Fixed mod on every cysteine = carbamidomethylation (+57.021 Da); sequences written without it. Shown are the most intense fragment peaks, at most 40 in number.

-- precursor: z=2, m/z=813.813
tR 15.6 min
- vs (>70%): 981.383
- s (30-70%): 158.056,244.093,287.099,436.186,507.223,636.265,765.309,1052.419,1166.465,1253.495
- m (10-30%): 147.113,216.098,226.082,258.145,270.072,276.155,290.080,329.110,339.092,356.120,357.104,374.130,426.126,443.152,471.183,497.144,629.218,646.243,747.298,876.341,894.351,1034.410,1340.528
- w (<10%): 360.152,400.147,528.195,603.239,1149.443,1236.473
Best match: [Carbamyl]-NESSNASEEEACEK
Assignment confidence: very high
Next best: none in contention
Modified residues: carbamylation on the N-terminus
Formula: C60H95N19O32S
Theoretical neutral mass: 1625.6111 Da
Matched intensity: 85%
What each peak is: 981.383 (y8), 436.186 (y3), 507.223 (y4), 287.099 (b2), 1052.419 (y9), 636.265 (y5), 1253.495 (y11), 765.309 (y6), 158.056 (b1), 1166.465 (y10), 894.351 (y7), 1340.528 (y12), 646.243 (b6), 270.072 (b2-NH3), 374.130 (b3), 276.155 (y2), 356.120 (b3-H2O), 629.218 (b6-NH3), 147.113 (y1), 258.145 (y2-H2O), 357.104 (b3-NH3), 443.152 (b4-H2O), 1034.410 (y9-H2O), 747.298 (y6-H2O), 876.341 (y7-H2O), 290.080 (int CE), 1149.443 (y10-NH3), 360.152 (int SSNA), 1236.473 (y11-NH3)

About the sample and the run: This one is from Homo sapiens. Sample conditions: clinical group: histologically normal; time: adult; material: CD4+ T cells; extract: basic reversed-phase peptide fractionation; method: basic reversed-phase fractionation, LTQ Orbitrap Elite; fraction: 20. Digestion: trypsin. Fragment ions were generated by HCD.